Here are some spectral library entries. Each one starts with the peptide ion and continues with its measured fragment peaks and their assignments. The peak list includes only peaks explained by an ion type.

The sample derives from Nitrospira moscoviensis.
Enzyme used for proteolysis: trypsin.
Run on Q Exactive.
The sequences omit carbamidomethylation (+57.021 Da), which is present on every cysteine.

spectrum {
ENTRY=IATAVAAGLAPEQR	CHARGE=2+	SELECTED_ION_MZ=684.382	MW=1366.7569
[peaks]
101.071:0.444 (immonium Q)
157.133:0.130 (a2)
175.118:0.433 (y1)
185.128:0.344 (b2)
242.148:0.231 (internal AVA)
268.164:0.262 (b3-H2O)
272.158:0.126 (internal TAV)
286.175:0.166 (b3)
303.176:0.268 (y2)
339.201:0.347 (b4-H2O)
343.196:0.190 (internal ATAV)
357.211:0.174 (b4)
512.243:0.200 (y4-NH3)
529.268:0.496 (y4)
600.309:0.390 (y5)
770.412:0.875 (y7)
841.444:0.730 (y8)
912.485:1.000 (y9)
1011.547:0.280 (y10)
}
Est. probability: 0.99

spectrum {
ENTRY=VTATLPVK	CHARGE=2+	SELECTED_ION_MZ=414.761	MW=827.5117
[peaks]
70.066:0.100 (immonium P)
72.081:1.000 (immonium V)
74.060:0.067 (immonium T)
84.081:0.213 (immonium K-NH3)
86.097:0.234 (immonium L/I)
129.102:0.109 (y1-H2O)
130.085:0.063 (y1-NH3)
145.097:0.036 (internal TA-CO)
147.112:0.156 (y1)
169.133:0.069 (internal PV-CO)
173.091:0.041 (internal TA)
173.128:0.269 (a2)
183.112:0.069 (b2-H2O)
183.148:0.017 (internal LP-CO)
197.128:0.089 (internal PV)
201.122:0.094 (b2)
211.145:0.015 (internal LP)
215.138:0.016 (internal TL)
244.164:0.063 (a3)
246.180:0.022 (y2)
256.128:0.048 (internal TAT-H2O)
274.139:0.039 (internal TAT)
343.232:0.371 (y3)
356.222:0.019 (y7-H2O^2)
456.318:0.052 (y4)
557.361:0.042 (y5)
628.401:0.098 (y6)
729.445:0.053 (y7)
}
Est. probability: 0.99

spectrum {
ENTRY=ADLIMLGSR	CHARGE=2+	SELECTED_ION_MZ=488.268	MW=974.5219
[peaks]
86.097:1.000 (immonium L/I)
104.053:0.040 (immonium M)
158.092:0.039 (y1-NH3)
159.077:0.045 (a2)
175.119:0.094 (y1)
187.071:0.061 (b2)
199.180:0.073 (internal LI-CO)
227.175:0.038 (internal LI)
300.153:0.111 (b3)
302.146:0.053 (y3-NH3)
319.171:0.104 (y3)
432.252:0.083 (y4)
563.294:0.337 (y5)
676.379:0.119 (y6)
}
Est. probability: 0.99